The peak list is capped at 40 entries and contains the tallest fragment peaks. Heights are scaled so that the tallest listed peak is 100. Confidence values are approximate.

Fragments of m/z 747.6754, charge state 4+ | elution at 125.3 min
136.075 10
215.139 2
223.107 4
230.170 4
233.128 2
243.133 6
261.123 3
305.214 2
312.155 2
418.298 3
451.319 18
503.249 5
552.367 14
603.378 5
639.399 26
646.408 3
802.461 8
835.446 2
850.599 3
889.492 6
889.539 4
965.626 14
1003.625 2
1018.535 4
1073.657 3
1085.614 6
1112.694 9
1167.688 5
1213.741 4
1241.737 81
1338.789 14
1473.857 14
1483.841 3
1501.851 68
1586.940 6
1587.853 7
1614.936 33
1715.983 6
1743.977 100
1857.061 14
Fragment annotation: 136.075 -> imm(Y) | 215.139 -> int(LE-CO) | 233.128 -> int(PY-CO) | 243.133 -> int(LE) | 261.123 -> int(PY) | 305.214 -> tag ion | 418.298 -> b1 | 451.319 -> y1 | 503.249 -> int(EPYL) | 552.367 -> y2 | 639.399 -> y3 | 802.461 -> y4 | 850.599 -> b2 | 889.492 -> y5 | 965.626 -> b3 | 1018.535 -> y6 | 1112.694 -> b4 | 1213.741 -> a5 | 1241.737 -> b5 | 1338.789 -> b6 | 1473.857 -> a7 | 1483.841 -> b7-H2O | 1501.851 -> b7 | 1586.940 -> a8 | 1614.936 -> b8 | 1715.983 -> a9 | 1743.977 -> b9 | 1857.061 -> b10
Proposed peptide: [+304.2071]-LK[+304.2071]DFEPYLEILESYSTK[+304.2071]
How sure: confident, 99%
Close rivals: nothing close
PTMs: a TMTpro tag on the N-terminus, a TMTpro tag on K2 and a TMTpro tag on K17
Bond coverage: 16 of 16
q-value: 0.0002
Protein match: Sphingosine-1-phosphate lyase 1 (Sgpl1, Q8R0X7)
Order not shown by the fragments: none

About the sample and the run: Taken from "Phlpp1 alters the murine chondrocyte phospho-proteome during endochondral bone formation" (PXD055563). Organism(s): Mus musculus. Conditions of this sample: material: chondrocytes; extract: total protein (unenriched); fraction: 03. The peptides result from digestion with trypsin. Instrument: Orbitrap Fusion Lumos.